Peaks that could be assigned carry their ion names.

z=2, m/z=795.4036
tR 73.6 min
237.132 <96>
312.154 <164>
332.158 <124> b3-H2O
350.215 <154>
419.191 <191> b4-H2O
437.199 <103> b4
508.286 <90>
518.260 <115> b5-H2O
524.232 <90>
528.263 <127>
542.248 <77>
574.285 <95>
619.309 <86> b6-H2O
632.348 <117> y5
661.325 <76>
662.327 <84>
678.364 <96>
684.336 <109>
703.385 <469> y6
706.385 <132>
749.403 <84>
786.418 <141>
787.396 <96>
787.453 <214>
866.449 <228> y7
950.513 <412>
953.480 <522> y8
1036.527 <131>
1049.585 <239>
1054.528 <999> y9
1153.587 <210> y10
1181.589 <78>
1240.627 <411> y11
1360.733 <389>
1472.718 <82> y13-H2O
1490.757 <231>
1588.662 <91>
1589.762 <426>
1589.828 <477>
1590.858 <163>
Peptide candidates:
1. VSYSVTSYATGWIR (confident, 99%)
Elemental formula: C73H108N18O22; Matched intensity: 44%; Cleavages seen: 7 of 13; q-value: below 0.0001

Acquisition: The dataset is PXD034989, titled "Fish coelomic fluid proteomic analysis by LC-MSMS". Peptides were generated by digestion with trypsin. For these measurements the instrument was timsTOF Pro.